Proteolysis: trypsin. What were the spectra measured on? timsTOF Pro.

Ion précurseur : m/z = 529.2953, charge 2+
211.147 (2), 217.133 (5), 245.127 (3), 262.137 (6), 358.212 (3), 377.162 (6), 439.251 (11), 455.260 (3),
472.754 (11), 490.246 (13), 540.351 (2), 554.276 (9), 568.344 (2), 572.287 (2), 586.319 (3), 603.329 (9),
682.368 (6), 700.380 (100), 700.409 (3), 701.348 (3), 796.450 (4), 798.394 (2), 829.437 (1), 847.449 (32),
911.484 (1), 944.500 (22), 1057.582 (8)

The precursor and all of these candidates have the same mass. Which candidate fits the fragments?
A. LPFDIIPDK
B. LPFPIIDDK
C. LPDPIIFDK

Best fit: B
Counting the matched b and y ions gives 10 for A, 13 for B and 7 for C.

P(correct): 0.99
Ion assignments: 217.133 [int(PF-CO)]; 245.127 [int(PF)]; 262.137 [y2]; 358.212 [b3]; 377.162 [y3]; 439.251 [int(PIID)]; 455.260 [b4]; 472.754 [y8++]; 490.246 [y4]; 540.351 [a5]; 554.276 [int(PIIDD)]; 568.344 [b5]; 603.329 [y5]; 682.368 [y6-H2O]; 700.380 [y6]; 796.450 [b7]; 829.437 [y7-H2O]; 847.449 [y7]; 911.484 [b8]; 944.500 [y8]; 1057.582 [precursor]